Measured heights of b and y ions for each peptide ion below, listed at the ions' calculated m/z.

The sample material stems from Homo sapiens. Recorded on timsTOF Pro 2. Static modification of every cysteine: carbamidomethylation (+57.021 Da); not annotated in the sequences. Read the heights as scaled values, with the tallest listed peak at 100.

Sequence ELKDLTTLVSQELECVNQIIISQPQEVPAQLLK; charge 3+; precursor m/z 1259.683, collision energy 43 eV
501.3395 [89] (y4)
669.3748 [33] (y12(2+))
669.4294 [20] (y6)
768.4978 [48] (y7)
782.4589 [54] (y14(2+))
914.5193 [56] (b8)
1013.5878 [38] (b9)
1107.5697 [100] (b19(2+))
1122.6517 [39] (y10)
1164.1118 [39] (b20(2+))
1220.6538 [23] (b21(2+))
1250.7103 [18] (y11)
1337.7423 [34] (y12)
1376.7255 [21] (b24(2+))
1432.2654 [93] (y25(2+))
1450.8264 [20] (y13)
1554.8103 [44] (b27(2+))

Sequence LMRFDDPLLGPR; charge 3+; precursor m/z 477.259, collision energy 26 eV
272.1717 [7] (y2)
329.1932 [98] (y3)
401.2329 [28] (b3)
442.2773 [100] (y4)
494.7497 [34] (b8(2+))
555.3613 [15] (y5)
593.3224 [14] (y10(2+))
652.4141 [28] (y6)
658.8427 [30] (y11(2+))
663.3283 [16] (b5)
778.3552 [75] (b6)
875.4080 [17] (b7)
988.4921 [32] (b8)

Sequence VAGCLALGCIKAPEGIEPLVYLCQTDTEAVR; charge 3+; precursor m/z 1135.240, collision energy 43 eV
274.1874 [26] (y2)
474.2671 [12] (y4)
501.2490 [57] (b5)
540.2429 [56] (y9(2+))
572.2861 [23] (b6)
575.3148 [70] (y5)
678.3167 [74] (y11(2+))
685.3702 [100] (b7)
690.3417 [23] (y6)
791.3894 [28] (y7)
805.9233 [13] (b16(2+))
832.9193 [13] (y14(2+))
870.4446 [57] (b17(2+))
919.4479 [31] (y8)
975.5130 [15] (b19(2+))
1015.5063 [50] (b10)
1025.0472 [37] (b20(2+))
1079.4786 [13] (y9)
1106.5789 [31] (b21(2+))
1143.6013 [49] (b11)
1163.1208 [12] (b22(2+))
1192.5626 [52] (y10)
1195.1071 [14] (y21(2+))
1214.6384 [13] (b12)
1251.6490 [37] (y22(2+))
1307.1655 [12] (b24(2+))
1355.6260 [24] (y11)
1360.1752 [26] (y24(2+))
1415.2029 [12] (b26(2+))
1416.7172 [42] (y25(2+))
1452.2357 [13] (y26(2+))
1508.7777 [55] (y27(2+))
1615.3008 [24] (b30(2+))
1664.8312 [49] (y14)

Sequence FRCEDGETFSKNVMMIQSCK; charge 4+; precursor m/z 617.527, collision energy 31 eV
304.1768 [39] (b2)
307.1435 [91] (y2)
394.1755 [86] (y3)
464.2075 [91] (b3)
522.2341 [75] (y4)
619.8063 [75] (y10(2+))
635.3181 [68] (y5)
663.3223 [79] (y11(2+))
679.2957 [100] (b11(2+))
708.2770 [20] (b5)
736.3171 [57] (b12(2+))
736.8566 [20] (y12(2+))
765.2985 [77] (b6)
766.3586 [39] (y6)
785.8514 [52] (b13(2+))
787.3804 [91] (y13(2+))
894.3411 [38] (b7)
897.3991 [55] (y7)
916.8918 [71] (b15(2+))
995.3887 [45] (b8)
996.4675 [20] (y8)
1142.4572 [46] (b9)
1229.4891 [38] (b10)
1357.5841 [20] (b11)

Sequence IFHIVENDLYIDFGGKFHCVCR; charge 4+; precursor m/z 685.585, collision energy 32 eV
335.1496 [9] (y2)
398.2187 [30] (b3)
484.7455 [100] (b8(2+))
532.2498 [19] (y8(2+))
560.7606 [50] (y9(2+))
594.2487 [56] (y4)
610.3712 [21] (b5)
634.2948 [39] (y10(2+))
691.8082 [55] (y11(2+))
731.3076 [45] (y5)
739.4138 [10] (b6)
748.3503 [11] (y12(2+))
829.8820 [39] (y13(2+))
853.4567 [54] (b7)
878.3760 [12] (y6)
968.4836 [48] (b8)
1006.4709 [33] (y7)
1063.4924 [18] (y8)
1065.4802 [22] (y17(2+))
1073.5415 [35] (b18(2+))
1081.5676 [10] (b9)
1120.5139 [11] (y9)

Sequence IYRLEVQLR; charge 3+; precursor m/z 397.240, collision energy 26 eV
288.2030 [29] (y2)
322.6899 [56] (y5(2+))
416.2616 [27] (y3)
433.2558 [100] (b3)
457.2825 [59] (y7(2+))
515.3300 [84] (y4)
538.8142 [84] (y8(2+))
644.3726 [31] (y5)
675.3824 [31] (b5)
757.4567 [34] (y6)

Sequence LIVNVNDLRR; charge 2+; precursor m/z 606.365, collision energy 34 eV
326.2438 [73] (b3)
440.2867 [100] (b4)
444.3041 [51] (y3)
539.3552 [31] (b5)
559.3311 [24] (y4)
673.3740 [25] (y5)
768.4250 [13] (b7)
772.4424 [52] (y6)
886.4854 [51] (y7)
985.5538 [17] (y8)
1037.6102 [13] (b9)

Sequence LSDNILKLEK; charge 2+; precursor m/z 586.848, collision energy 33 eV
201.1234 [100] (b2)
316.1503 [88] (b3)
430.1932 [76] (b4)
543.2773 [71] (b5)
630.4185 [52] (y5)
857.5455 [93] (y7)
972.5724 [81] (y8)
1059.6045 [78] (y9)

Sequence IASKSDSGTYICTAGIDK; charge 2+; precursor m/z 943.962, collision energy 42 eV
432.2453 [87] (y4)
487.2875 [43] (b5)
604.3301 [100] (y6)
746.3679 [83] (b8)
764.3607 [83] (y7)
877.4448 [100] (y8)
1010.4789 [63] (b10)
1123.5630 [98] (b11)
1198.5773 [52] (y11)
1285.6093 [22] (y12)
1400.6362 [70] (y13)
1487.6682 [22] (y14)

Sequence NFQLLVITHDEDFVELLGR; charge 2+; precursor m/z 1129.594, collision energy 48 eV
390.1772 [100] (b3)
503.2613 [75] (b4)
616.3453 [17] (b5)
715.4138 [90] (b6)
948.5149 [76] (y8)
1430.6910 [33] (y12)

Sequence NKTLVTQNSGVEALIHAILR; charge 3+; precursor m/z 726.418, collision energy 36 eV
243.1452 [100] (b2)
305.1952 [70] (y5(2+))
344.1928 [70] (b3)
401.2871 [42] (y3)
450.2509 [48] (b8(2+))
453.7978 [52] (y8(2+))
457.2769 [30] (b4)
472.3242 [58] (y4)
518.3191 [23] (y9(2+))
522.2776 [68] (b10(2+))
556.3453 [36] (b5)
567.8533 [50] (y10(2+))
571.8118 [14] (b11(2+))
596.3641 [54] (y11(2+))
609.3831 [67] (y5)
636.3331 [12] (b12(2+))
639.8801 [69] (y12(2+))
657.3930 [23] (b6)
671.8517 [26] (b13(2+))
696.9016 [30] (y13(2+))
722.4672 [60] (y6)
760.9308 [50] (y14(2+))
784.9358 [40] (b15(2+))
785.4516 [24] (b7)
811.4547 [73] (y15(2+))
835.5512 [27] (y7)
853.4652 [50] (b16(2+))
860.9888 [63] (y16(2+))
899.4945 [11] (b8)
906.5883 [51] (y8)
917.5309 [53] (y17(2+))
968.0547 [31] (y18(2+))
986.5266 [27] (b9)
1035.6310 [61] (y9)
1043.5480 [14] (b10)
1134.6993 [51] (y10)
1191.7208 [61] (y11)
1278.7528 [51] (y12)
1392.7958 [28] (y13)
1520.8544 [23] (y14)
1568.8643 [12] (b15)
1621.9020 [33] (y15)